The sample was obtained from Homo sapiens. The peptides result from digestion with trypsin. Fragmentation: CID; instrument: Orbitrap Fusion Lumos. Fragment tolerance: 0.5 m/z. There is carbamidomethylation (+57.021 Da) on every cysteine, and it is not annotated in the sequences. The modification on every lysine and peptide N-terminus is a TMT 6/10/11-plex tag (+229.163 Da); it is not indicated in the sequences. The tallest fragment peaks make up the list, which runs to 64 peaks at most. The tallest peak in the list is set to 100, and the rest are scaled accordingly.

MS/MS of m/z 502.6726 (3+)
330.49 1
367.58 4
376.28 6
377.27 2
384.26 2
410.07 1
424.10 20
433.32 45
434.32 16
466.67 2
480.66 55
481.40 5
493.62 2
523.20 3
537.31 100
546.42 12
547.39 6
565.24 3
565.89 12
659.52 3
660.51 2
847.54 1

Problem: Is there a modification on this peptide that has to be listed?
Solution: Yes. What should be reported: oxidation on M1.

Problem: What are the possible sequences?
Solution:
#1 M[Oxidation]KLLLGK 0.99

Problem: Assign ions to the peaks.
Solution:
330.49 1 unassigned
367.58 4 unassigned
376.28 6 y1
377.27 2 unassigned
384.26 2 unassigned
410.07 1 unassigned
424.10 20 b3 2+
433.32 45 y2
434.32 16 y2 isotope
466.67 2 unassigned
480.66 55 b4 2+
481.40 5 unassigned
493.62 2 unassigned
523.20 3 unassigned
537.31 100 b5 2+
546.42 12 y3
547.39 6 unassigned
565.24 3 unassigned
565.89 12 b6 2+ or y6 2+
659.52 3 y4
660.51 2 unassigned
847.54 1 b3

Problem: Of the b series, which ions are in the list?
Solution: b3, b4 and b5.